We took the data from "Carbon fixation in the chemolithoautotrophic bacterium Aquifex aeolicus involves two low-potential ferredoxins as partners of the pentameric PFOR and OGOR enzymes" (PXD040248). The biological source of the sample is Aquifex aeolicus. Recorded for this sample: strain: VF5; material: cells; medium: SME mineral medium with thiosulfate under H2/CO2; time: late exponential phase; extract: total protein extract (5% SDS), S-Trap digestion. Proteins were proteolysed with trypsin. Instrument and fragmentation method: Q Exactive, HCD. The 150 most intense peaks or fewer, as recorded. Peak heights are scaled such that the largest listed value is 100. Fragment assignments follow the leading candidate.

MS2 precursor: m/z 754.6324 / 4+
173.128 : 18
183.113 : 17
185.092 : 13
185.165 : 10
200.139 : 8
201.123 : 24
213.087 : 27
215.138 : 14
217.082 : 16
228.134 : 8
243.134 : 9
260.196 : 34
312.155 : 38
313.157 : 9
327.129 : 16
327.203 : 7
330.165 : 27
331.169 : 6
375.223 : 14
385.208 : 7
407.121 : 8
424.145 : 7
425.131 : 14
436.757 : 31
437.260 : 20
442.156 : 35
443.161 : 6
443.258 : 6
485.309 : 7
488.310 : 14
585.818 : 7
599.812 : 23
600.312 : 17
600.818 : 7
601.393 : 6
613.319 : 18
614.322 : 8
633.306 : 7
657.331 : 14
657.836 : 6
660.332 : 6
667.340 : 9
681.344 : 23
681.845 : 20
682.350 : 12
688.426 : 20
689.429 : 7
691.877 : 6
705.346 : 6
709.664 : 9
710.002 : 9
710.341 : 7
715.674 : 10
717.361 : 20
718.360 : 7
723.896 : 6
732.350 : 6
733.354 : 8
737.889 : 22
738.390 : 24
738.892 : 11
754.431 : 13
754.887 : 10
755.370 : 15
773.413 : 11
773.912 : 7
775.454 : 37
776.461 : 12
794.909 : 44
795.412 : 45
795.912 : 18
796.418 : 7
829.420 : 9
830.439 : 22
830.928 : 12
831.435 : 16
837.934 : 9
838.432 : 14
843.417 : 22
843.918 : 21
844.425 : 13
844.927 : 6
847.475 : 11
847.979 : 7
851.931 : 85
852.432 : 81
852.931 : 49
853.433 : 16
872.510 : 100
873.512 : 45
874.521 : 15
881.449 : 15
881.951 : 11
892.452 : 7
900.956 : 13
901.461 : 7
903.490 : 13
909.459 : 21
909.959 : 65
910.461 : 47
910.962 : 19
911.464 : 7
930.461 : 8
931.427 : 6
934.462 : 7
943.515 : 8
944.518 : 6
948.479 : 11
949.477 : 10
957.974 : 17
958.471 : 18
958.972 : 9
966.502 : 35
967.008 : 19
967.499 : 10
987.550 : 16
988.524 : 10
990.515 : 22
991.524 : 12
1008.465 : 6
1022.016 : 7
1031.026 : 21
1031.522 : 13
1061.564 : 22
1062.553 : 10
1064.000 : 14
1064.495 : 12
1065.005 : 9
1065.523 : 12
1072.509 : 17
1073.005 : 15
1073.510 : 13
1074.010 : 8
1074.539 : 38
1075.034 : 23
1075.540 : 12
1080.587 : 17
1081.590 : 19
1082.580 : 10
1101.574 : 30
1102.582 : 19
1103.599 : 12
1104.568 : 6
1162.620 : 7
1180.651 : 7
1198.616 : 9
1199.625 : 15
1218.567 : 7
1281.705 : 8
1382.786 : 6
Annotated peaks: 872.51 is y8, 851.93 is b16++, 852.43 is b16++ isotope, 852.93 is b16++ 2nd isotope, 873.51 is y8 isotope, 795.41 is b15++ isotope, 794.91 is b15++, 775.45 is y7, 442.16 is PDND internal, 260.20 is y2, 436.76 is y8++, 1101.57 is y10, 213.09 is PD internal, 738.39 is b14++ isotope, 599.81 is b12++, 681.34 is b13++, 1061.56 is b11, 843.42 is b24+++, 737.89 is b14++, 909.46 is y16++, 688.43 is y6, 681.85 is b13++ isotope, 437.26 is y8++ isotope, 1102.58 is y10 isotope, 613.32 is PSSIID internal, 795.91 is b15++ 2nd isotope, 958.47 is b18++ isotope, 957.97 is b18++, 1072.51 is b20++, 600.31 is b12++ isotope, 853.43 is b16++ 3rd isotope, 327.13 is NPD internal, 987.55 is y9, 1073.01 is b20++ isotope, 874.52 is y8 2nd isotope, 1064.00 is b20-NH3++, 488.31 is y4, 215.14 is EL-CO internal, 657.33 is y12++, 375.22 is y3, 1073.51 is b20++ 2nd isotope, 185.09 is PS internal, 682.35 is b13++ 2nd isotope, 776.46 is y7 isotope, 1064.50 is b20-NH3++ isotope, 948.48 is b10, 738.89 is b14++ 2nd isotope, 949.48 is b10 isotope, 1198.62 is b12, 243.13 is EL internal, 1065.01 is b20-NH3++ 2nd isotope, 958.97 is b18++ 2nd isotope, 228.13 is IN internal, 1074.01 is b20++ 3rd isotope, 200.14 is IN-CO internal, 930.46 is b10-H2O, 614.32 is PSSIID internal isotope, 796.42 is b15++ 3rd isotope, 600.82 is b12++ 2nd isotope, 385.21 is PSSI internal, 485.31 is b5, 689.43 is y6 isotope, 443.16 is PDND internal isotope, 657.84 is y12++ isotope, 705.35 is y13-H2O++, 601.39 is y5
Matches:
1) KGVSIGGYGELHYINNPDNDPSSIIDLK | 99%
Modifications: none; Calculated monoisotopic mass: 3014.4985 Da; Precursor error: +0.7 ppm; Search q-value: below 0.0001; Protein match: Uncharacterized protein aq_1259 (aq_1259, O67300); Order taken from the database: K1-I5, G6-E10, P17-D18, L27-K28
Likely interfering peptide: ISELGTDYTTVHLLGGPEMVK/3 at m/z 754.06, with 201.12 is b2, 330.17 is b3, 717.36 is y7, 830.44 is y8, 1080.59 is y10